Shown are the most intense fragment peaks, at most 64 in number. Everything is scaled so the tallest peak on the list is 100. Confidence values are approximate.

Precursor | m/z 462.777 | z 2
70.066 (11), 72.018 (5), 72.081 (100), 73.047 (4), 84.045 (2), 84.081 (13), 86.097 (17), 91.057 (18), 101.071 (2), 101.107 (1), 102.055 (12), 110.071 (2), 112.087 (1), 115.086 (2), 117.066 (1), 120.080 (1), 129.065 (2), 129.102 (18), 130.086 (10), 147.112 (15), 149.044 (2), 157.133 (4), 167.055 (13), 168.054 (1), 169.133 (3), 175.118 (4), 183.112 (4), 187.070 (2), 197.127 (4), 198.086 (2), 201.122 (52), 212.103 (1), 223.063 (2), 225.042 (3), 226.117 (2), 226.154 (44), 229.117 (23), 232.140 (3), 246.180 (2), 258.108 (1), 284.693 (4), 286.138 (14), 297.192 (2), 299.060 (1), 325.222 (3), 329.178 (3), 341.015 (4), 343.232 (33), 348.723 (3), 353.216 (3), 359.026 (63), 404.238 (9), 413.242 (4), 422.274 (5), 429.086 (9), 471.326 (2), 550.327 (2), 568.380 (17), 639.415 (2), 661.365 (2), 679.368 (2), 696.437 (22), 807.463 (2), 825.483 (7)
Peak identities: y(1) 147.11, y(2) 246.18, y(3) 343.23, y(4) 471.33, y(5) 568.38, y(5)++ 284.69, y(6) 639.42, y(7) 696.44, y(7)++ 348.72, y(8) 825.48, y(8)++ 413.24, b(2) 229.12, b(3) 286.14, b(7) 679.37, y(1)-H2O 129.10, y(1)-NH3 130.09, y(3)-H2O 325.22, y(8)-H2O 807.46, y(8)-H2O++ 404.24, b(7)-H2O 661.37, a(2) 201.12, int(GA-CO) 101.07, int(GA) 129.07, int(PV-CO) 169.13, int(EG) 187.07, int(PV) 197.13, int(GAP) 226.12, int(PK) 226.15, int(EGA) 258.11, int(APK) 297.19, int(PKPV) 422.27, imm. P 70.07, imm. V 72.08, imm. E-H2O 84.05, imm. K-NH3 84.08, imm. K 101.11, imm. E 102.06
Peptide candidates:
  VEGAPKPVK	99%
PTMs: none; Formula: C42H73N11O12; Theoretical neutral mass: 923.5440 Da; Matched intensity: 72%; Species: Nitrospira moscoviensis; Termini: one end was not made by the enzyme; Stretches of unproven order: none

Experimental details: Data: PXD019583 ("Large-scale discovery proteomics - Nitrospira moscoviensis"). Organism: Nitrospira moscoviensis. The sample: run type: fraction series; strain: M-1; genome: NZ_CP011801.1; material: cells; medium: NOB mineral salts medium with nitrite; setting: membrane bioreactor, steady state; extract: soluble protein fraction, high pH reversed-phase fractionated; fraction: high pH fraction 2. The digest was prepared with trypsin. Analysis was carried out on Q Exactive.